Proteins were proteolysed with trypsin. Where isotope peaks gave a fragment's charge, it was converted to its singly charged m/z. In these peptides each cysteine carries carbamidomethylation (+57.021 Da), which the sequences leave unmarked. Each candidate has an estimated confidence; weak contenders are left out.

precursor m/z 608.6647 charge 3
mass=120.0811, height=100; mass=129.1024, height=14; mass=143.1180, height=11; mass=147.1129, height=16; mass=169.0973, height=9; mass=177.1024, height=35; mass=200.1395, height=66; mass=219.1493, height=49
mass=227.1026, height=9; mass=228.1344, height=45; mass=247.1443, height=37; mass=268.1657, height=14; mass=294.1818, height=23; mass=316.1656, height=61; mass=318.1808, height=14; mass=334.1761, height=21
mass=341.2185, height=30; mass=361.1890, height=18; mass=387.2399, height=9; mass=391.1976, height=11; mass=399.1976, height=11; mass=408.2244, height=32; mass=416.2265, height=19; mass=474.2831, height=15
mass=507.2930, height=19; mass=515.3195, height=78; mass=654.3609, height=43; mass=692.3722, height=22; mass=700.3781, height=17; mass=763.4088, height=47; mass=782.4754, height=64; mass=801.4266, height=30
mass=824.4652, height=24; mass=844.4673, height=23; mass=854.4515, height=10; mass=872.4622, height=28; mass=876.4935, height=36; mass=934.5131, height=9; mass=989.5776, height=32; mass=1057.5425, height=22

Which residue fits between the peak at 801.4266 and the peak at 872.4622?
The two peaks differ by 71.0356; this matches alanine (A), residue mass 71.0371.

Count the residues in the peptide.
16 residues long.

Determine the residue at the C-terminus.
It is lysine (K).

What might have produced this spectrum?
GFLRPETAQGIFVNFK
Estimated probability: 99%

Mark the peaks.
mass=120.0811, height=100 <imm(F)>; mass=129.1024, height=14 <y1-H2O>; mass=143.1180, height=11 <?>; mass=147.1129, height=16 <y1>; mass=169.0973, height=9 <?>; mass=177.1024, height=35 <a2>; mass=200.1395, height=66 <?>; mass=219.1493, height=49 <?>
mass=227.1026, height=9 <?>; mass=228.1344, height=45 <?>; mass=247.1443, height=37 <?>; mass=268.1657, height=14 <?>; mass=294.1818, height=23 <y2>; mass=316.1656, height=61 <?>; mass=318.1808, height=14 <b3>; mass=334.1761, height=21 <?>
mass=341.2185, height=30 <?>; mass=361.1890, height=18 <internal FVN>; mass=387.2399, height=9 <?>; mass=391.1976, height=11 <y3-NH3>; mass=399.1976, height=11 <?>; mass=408.2244, height=32 <y3>; mass=416.2265, height=19 <?>; mass=474.2831, height=15 <b4>
mass=507.2930, height=19 <y4>; mass=515.3195, height=78 <?>; mass=654.3609, height=43 <y5>; mass=692.3722, height=22 <?>; mass=700.3781, height=17 <b6>; mass=763.4088, height=47 <?>; mass=782.4754, height=64 <?>; mass=801.4266, height=30 <b7>
mass=824.4652, height=24 <y7>; mass=844.4673, height=23 <a8>; mass=854.4515, height=10 <b8-H2O>; mass=872.4622, height=28 <b8>; mass=876.4935, height=36 <?>; mass=934.5131, height=9 <?>; mass=989.5776, height=32 <?>; mass=1057.5425, height=22 <b10>

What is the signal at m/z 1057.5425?
The ion b10 accounts for m/z 1057.5425: the first 10 residues (GFLRPETAQG), charge 1+.